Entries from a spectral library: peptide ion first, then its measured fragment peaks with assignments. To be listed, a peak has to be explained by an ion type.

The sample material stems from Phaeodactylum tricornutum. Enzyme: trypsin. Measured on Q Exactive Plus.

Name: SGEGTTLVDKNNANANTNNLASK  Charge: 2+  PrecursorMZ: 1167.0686
186.09:6.6 = internal-NA,215.14:6.2 = internal-TL,216.10:10.2 = internal-NT,216.13:7.5 = y2-H2O,234.14:54.4 = y2
244.13:7.4 = internal-DK,274.10:7.0 = b3,305.18:91.7 = y3,342.18:11.3 = internal-NNL,345.14:5.8 = internal-GEGT
414.16:33.2 = b5-H2O,418.26:37.3 = y4,515.21:49.4 = b6-H2O,532.31:35.2 = y5,533.22:12.4 = b6
618.31:22.0 = a7,628.29:79.2 = b7-H2O,646.30:11.6 = b7,727.36:36.4 = b8-H2O,728.35:26.3 = b15-NH3(2+)
745.37:21.3 = b8,747.40:31.3 = y7,844.42:13.2 = y16(2+),860.40:12.9 = b9,861.44:42.8 = y8
900.96:9.1 = y17(2+),932.48:46.4 = y9,958.44:9.8 = b19(2+),988.48:10.1 = b10,1030.52:8.4 = y20(2+)
1046.52:36.8 = y10,1084.52:11.4 = b11-H2O,1102.55:7.7 = b11,1117.56:40.2 = y11,1158.06:26.7 = p-H2O(2+)
1158.56:75.6 = p-NH3(2+),1216.57:13.6 = b12,1231.60:48.2 = y12,1328.63:9.3 = y13-NH3,1345.65:56.9 = y13
1401.63:12.0 = b14,1455.69:10.9 = b15-NH3,1456.72:29.3 = y14-NH3,1472.71:11.2 = b15,1473.73:53.6 = y14
1571.73:40.2 = y15-NH3,1588.75:100.0 = y15,1670.80:13.4 = y16-NH3,1687.84:28.2 = y16
Estimated confidence: high

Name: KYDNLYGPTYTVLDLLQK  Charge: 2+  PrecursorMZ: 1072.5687
147.11:26.8 = y1,201.12:19.2 = internal-TV,228.13:14.0 = internal-NL,229.12:15.8 = internal-LD,230.08:24.0 = internal-DN
242.15:21.4 = internal-LQ,257.16:41.9 = y2-H2O,258.14:68.8 = y2-NH3,264.17:6.0 = a2,275.17:42.5 = y2
292.16:11.7 = b2,328.19:10.4 = internal-VLD,342.20:20.8 = internal-LDL,343.16:26.1 = internal-DNL,388.25:35.3 = y3
389.18:12.4 = b3-H2O,391.20:6.5 = internal-NLY,393.14:23.4 = internal-YDN,407.19:37.8 = b3,501.34:62.4 = y4
504.21:40.4 = b4-NH3,506.22:26.5 = internal-YDNL,521.23:12.4 = b4,606.33:32.7 = a5,617.29:37.2 = b5-NH3
634.32:39.9 = b5,649.80:18.8 = b11-H2O(2+),658.81:6.2 = b11(2+),699.34:18.9 = b12-H2O(2+),729.45:42.4 = y6
769.39:23.8 = a6,780.35:22.3 = b6-NH3,797.38:62.6 = b6,828.52:12.7 = y7,837.37:11.0 = b7-NH3
854.40:36.0 = b7,929.57:22.2 = y8,1052.50:17.9 = b9,1064.06:11.4 = p-NH3(2+),1092.63:14.3 = y9
1215.57:18.4 = b10,1290.73:47.8 = y11,1298.61:15.6 = b11-H2O,1316.61:27.2 = b11,1329.73:5.9 = y12-H2O
1330.72:6.2 = y12-NH3,1347.75:100.0 = y12,1415.67:19.2 = b12,1510.81:74.2 = y13,1528.76:13.2 = b13
1623.89:6.6 = y14,1643.81:37.6 = b14,1737.94:12.4 = y15,1756.87:21.2 = b15,1852.97:10.4 = y16
1869.97:13.0 = b16
Estimated confidence: high